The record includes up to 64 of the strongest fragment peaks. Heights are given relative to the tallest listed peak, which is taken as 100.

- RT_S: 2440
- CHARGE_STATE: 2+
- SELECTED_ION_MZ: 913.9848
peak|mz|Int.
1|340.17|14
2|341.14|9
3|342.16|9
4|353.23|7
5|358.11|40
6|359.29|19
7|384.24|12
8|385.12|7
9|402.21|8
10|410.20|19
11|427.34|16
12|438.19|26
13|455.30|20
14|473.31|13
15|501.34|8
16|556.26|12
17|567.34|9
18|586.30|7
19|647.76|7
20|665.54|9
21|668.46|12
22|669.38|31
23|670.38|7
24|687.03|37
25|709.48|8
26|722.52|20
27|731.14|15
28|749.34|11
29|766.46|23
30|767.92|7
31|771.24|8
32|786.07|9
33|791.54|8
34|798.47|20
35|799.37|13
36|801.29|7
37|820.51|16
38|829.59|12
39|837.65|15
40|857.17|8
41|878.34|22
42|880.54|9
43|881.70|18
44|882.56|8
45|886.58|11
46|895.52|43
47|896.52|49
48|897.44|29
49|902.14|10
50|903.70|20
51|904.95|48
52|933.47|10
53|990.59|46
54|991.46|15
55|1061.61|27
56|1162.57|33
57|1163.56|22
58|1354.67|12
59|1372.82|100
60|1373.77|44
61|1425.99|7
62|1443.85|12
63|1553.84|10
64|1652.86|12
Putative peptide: GVNLAPITAGGM(ox)QQAQVR
Certainty: 0.99
Elemental formula: C76H131N25O25S; Monoisotopic mass: 1825.9469 Da; Precursor mass error: +4.5 ppm; Backbone bonds with an ion: 10 of 17; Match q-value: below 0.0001; Precursor neutral mass: 1825.955 Da
Identified fragments:
mz,ion
384.24,b4
402.21,y3
427.34,a5
438.19,b5-NH3
455.30,b5
473.31,y4
665.54,b7
687.03,y13 2+
722.52,y14 2+
749.34,b8-NH3
766.46,b8
820.51,b9-NH3
837.65,b9
904.95,precursor-H2O 2+
933.47,y8
990.59,y9
991.46,y9 isotope
1061.61,y10
1162.57,y11
1163.56,y11 isotope
1354.67,b14
1372.82,y13
1373.77,y13 isotope
1443.85,y14
1553.84,b16
1652.86,b17

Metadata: Origin (species): Cutibacterium granulosum DSM 20700. Enzyme: trypsin. Acquisition: CID on Orbitrap Fusion Lumos. Fragment m/z values are accurate only to about 0.5.